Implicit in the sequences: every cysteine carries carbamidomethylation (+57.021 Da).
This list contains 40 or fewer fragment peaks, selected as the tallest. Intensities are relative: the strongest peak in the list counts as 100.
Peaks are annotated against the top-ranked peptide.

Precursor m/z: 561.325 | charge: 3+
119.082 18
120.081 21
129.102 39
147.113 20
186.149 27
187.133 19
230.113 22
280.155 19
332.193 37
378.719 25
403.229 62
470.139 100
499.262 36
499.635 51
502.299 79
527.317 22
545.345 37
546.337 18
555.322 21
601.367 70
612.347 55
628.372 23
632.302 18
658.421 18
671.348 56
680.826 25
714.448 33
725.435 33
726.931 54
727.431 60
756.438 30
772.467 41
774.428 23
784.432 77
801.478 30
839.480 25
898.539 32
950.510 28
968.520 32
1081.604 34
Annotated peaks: 129.10 (y1-18); 147.11 (y1); 230.11 (b2); 332.19 (y3); 403.23 (y4); 502.30 (y5); 555.32 (parent-18^3); 601.37 (y6); 671.35 (b6); 714.45 (y7); 726.93 (y14^2); 727.43 (y14^2 isotope); 756.44 (a7); 784.43 (b7); 801.48 (y8); 898.54 (y9); 950.51 (b9-18); 968.52 (b9); 1081.60 (b10)
Interpretation: TQGLRDIPSLVVAGQK (confident)
Chemical formula: C73H128N22O23
Intensity explained: 55%
Cleavages seen: 10 of 15
Source protein: Protein TASOR 2 (TASOR2, Q5VWN6)
Species: Homo sapiens
Observed mass: 1680.953 Da

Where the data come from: Material from Homo sapiens was analysed. Experimental condition: strain: U2OS; treatment: hydroxyurea; time: 2 h; extract: His10-SUMO-2 conjugate purification (denaturing). The protease here was trypsin. Note that fragmentation was by HCD.